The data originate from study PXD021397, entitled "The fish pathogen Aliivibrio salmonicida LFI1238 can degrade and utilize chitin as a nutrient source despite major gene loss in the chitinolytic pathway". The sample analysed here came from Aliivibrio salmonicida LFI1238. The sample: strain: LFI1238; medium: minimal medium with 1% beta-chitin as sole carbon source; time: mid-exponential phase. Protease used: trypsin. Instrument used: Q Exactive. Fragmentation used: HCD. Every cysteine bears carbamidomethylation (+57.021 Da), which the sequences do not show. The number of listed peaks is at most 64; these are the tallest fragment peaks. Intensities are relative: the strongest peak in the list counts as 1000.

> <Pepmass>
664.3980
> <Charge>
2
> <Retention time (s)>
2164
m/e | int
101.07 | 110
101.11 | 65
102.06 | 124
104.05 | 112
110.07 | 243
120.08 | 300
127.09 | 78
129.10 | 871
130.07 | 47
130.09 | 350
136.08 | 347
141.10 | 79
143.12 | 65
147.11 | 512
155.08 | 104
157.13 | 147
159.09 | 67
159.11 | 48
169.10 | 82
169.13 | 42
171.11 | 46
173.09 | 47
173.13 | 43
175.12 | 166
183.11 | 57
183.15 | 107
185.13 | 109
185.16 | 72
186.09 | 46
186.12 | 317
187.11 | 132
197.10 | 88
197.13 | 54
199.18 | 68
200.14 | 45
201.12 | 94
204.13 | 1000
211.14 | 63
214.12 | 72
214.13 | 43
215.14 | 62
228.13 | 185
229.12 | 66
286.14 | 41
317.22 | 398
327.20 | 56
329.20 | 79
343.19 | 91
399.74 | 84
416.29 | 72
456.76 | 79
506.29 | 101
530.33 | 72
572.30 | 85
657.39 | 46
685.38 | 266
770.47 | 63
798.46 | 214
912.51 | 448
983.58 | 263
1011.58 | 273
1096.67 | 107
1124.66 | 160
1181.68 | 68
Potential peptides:
#1 GRLNMLINVLGK (confidence 0.99)
PTMs: none
Elemental formula: C58H106N18O15S
Share of listed intensity explained: 70%
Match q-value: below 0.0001
Precursor neutral mass: 1326.781 Da
Assignments: imm. K = 101.11, imm. M = 104.05, y1-18 = 129.10, y1-17 = 130.09, internal LG-28 = 143.12, y1 = 147.11, internal LG = 171.11, y2-18 = 186.12, y2-17 = 187.11, b2-17 = 197.10, internal LN-28 = 200.14, y2 = 204.13, internal NV = 214.12, b2 = 214.13, internal LN = 228.13, y3 = 317.22, internal INV = 327.20, b6^2 = 343.19, b7^2 = 399.74, y4 = 416.29, b8^2 = 456.76, b9^2 = 506.29, y5 = 530.33, b5 = 572.30, a6 = 657.39, b6 = 685.38, a7 = 770.47, b7 = 798.46, b8 = 912.51, a9 = 983.58, b9 = 1011.58, a10 = 1096.67, b10 = 1124.66, b11 = 1181.68